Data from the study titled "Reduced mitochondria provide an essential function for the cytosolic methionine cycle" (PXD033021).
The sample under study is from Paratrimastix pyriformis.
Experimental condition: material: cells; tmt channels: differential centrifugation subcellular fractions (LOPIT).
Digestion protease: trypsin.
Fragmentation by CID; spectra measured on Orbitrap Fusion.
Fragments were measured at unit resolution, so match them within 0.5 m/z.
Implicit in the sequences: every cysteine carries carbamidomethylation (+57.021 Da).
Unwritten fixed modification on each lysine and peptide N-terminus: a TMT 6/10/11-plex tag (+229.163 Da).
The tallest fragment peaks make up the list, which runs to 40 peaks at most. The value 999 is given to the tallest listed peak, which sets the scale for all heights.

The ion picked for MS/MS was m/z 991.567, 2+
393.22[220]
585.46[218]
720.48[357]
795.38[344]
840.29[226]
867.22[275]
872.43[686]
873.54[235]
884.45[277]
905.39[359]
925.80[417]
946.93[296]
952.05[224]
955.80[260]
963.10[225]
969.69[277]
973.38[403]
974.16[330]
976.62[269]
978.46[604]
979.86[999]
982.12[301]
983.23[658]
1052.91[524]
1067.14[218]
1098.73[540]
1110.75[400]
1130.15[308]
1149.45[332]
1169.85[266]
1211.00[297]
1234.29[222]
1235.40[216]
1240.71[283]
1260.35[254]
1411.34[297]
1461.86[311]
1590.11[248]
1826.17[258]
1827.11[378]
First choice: YGATSYLLAAQAAAILR [probable]
Monoisotopic mass: 1981.1200 Da | Backbone bonds with an ion: 6 of 16 | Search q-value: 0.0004 | Protein match: Coatomer subunit epsilon (CopE) (PAPYR_8051, A0ABQ8UBJ7) | Location: 224-240 | Precursor neutral mass: 1981.119 Da | Order not fixed by the main ion series: G2-A3, T4-Y6, Q11-R17
Peak identities: 393.22: b1+; 795.38: y16++; 872.43: b6+; 873.54: b6+ iso1; 884.45: y9+; 982.12: prec-H2O++; 1098.73: b8+; 1110.75: y11+; 1169.85: b9+; 1240.71: b10+; 1461.86: y14+; 1590.11: y16+